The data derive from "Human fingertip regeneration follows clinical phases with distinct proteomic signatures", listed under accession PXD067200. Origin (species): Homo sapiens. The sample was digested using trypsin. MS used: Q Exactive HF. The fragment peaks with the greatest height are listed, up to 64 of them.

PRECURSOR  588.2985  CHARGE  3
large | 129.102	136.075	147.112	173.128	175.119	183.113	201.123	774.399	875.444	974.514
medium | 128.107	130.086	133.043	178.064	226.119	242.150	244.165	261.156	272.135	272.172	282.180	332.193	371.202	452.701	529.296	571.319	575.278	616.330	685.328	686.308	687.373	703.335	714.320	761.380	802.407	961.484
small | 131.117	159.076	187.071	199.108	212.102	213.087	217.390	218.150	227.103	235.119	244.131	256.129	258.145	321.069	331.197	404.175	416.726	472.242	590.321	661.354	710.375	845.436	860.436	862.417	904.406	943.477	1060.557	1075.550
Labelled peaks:
  147.112 y(1) +K
  261.156 y(2) +N
  332.193 y(3) +A
  575.278 y(5) +NE
  703.335 y(6) +Q
  802.407 y(7) +V
  860.436 b(8)
  961.484 b(9) +T
  1060.557 b(10) +V
  129.102 y(1)-H2O
  130.086 y(1)-NH3
  244.131 y(2)-NH3
  685.328 y(6)-H2O
  686.308 y(6)-NH3
  282.180 b(3)-NH3
  943.477 b(9)-H2O
  472.242 b(9)-H2O++
  136.075 imm(Y)
Peptide: VKAHYGGFTVQNEANK 0.90
Modified residues: none; Chemical formula: C78H119N23O24; Monoisotopic mass: 1761.8798 Da; Share of listed intensity explained: 33%; Bond coverage: 7 of 15; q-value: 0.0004; Protein: Fibrinogen beta chain (FGB, P02675); Residues: 352-367; Residues the ladder does not order: V1-F8, N12-E13